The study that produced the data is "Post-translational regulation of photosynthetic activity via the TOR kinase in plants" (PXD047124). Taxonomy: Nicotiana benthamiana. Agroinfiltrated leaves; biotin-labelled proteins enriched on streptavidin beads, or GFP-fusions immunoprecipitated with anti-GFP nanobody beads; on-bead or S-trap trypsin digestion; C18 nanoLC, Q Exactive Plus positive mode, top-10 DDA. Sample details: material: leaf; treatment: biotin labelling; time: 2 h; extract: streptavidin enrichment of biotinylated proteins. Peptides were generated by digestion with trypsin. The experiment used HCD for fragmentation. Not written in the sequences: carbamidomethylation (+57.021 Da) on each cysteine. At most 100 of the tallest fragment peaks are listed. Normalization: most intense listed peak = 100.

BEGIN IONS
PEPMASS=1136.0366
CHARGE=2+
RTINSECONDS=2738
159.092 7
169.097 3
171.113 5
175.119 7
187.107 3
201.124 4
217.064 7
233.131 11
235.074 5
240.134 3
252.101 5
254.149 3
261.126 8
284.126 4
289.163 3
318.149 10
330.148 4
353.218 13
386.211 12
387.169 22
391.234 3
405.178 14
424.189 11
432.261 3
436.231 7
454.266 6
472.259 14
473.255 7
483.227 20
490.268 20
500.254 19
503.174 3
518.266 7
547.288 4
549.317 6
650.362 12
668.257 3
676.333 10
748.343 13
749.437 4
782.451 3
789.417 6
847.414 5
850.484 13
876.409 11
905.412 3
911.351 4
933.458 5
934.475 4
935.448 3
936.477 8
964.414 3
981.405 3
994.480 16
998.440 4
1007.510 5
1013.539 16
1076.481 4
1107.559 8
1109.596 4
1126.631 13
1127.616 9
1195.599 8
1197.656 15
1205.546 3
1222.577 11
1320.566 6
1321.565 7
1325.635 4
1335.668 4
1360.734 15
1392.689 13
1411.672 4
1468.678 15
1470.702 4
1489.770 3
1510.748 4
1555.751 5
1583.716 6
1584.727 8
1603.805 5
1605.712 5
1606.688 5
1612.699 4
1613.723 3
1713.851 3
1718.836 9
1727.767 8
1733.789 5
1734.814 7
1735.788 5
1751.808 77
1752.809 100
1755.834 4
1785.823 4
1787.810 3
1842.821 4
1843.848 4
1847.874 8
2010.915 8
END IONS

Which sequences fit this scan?
M[+15.9949]LYEDNEYALYTVTLFNR (confident)

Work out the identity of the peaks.
y1 175.119
a2 233.131
b2 261.126
y2 289.163
b3 424.189
y3 436.231
y4 549.317
y5 650.362
b5 668.257
y6 749.437
y7 850.484
b7 911.351
y8 1013.539
y9-17 1109.596
y9 1126.631
y10 1197.656
y11 1360.734
y12 1489.770
y13 1603.805
y14 1718.836
y15 1847.874
y16 2010.915
Looks chimeric with: GLM[+15.9949]SLPADGSESTAFIEDWVK, 2+, precursor 1135.03. Ions: b2 171.113, b3 318.149, b4 405.178, y3 432.261, b5 518.266, y4 547.288, y5 676.333, y6 789.417, y7 936.477, y10 1195.599, y12 1411.672, y14 1583.716, y16 1751.808